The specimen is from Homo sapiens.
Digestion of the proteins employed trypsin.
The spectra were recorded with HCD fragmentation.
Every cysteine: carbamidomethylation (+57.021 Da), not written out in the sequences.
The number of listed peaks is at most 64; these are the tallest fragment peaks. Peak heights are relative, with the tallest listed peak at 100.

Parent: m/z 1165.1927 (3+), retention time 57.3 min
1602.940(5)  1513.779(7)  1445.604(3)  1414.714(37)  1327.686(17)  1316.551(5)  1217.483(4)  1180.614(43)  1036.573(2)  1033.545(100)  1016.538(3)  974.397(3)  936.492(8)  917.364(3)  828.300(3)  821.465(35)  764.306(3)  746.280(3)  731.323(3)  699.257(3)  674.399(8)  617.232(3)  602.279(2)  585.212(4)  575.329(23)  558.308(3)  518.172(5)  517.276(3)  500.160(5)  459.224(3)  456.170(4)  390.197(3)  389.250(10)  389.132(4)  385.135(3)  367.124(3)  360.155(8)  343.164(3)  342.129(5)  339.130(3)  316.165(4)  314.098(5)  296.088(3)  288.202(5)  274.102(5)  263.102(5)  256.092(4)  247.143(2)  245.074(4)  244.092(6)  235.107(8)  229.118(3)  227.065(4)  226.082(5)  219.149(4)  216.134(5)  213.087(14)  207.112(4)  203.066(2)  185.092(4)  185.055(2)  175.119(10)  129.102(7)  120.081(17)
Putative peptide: SKSSPDENENEVEDSADFVSFFPDFVWTLR 0.99
PTMs: none
Elemental formula: C156H221N37O55
Error: -2.0 ppm
Matched intensity: 88%
Protein match: Guanylate-binding protein 1 (GBP1, P32455)
Protein positions: 154-183
Organism: Homo sapiens
Neutral mass: 3492.556 Da
What each peak is:
Imm-F: 120.081
y1: 175.119
int DS-H2O: 185.055
int SP: 185.092
int DS: 203.066
int SF-CO: 207.112
int PD: 213.087
b2: 216.134
int FV-CO: 219.149
int EN-H2O: 226.082
int DE-H2O: 227.065
int EV: 229.118
int SF: 235.107
int EN: 244.092
int DE: 245.074
int FV: 247.143
int DSA-H2O: 256.092
int DF: 263.102
int DSA: 274.102
y2: 288.202
int PDE: 342.129
int FPD: 360.155
int DSAD: 389.132
y3: 389.250
b4: 390.197
int PDEN: 456.170
int PDFV: 459.224
y8^2: 517.276
y4-NH3: 558.308
y4: 575.329
int PDENE: 585.212
b6: 602.279
y5: 674.399
int PDENEN: 699.257
b7: 731.323
y6: 821.465
b17^2: 917.364
y7: 936.492
b9: 974.397
y8: 1033.545
y9: 1180.614
b11: 1217.483
b12: 1316.551
y10: 1327.686
y11: 1414.714
b13: 1445.604
y12: 1513.779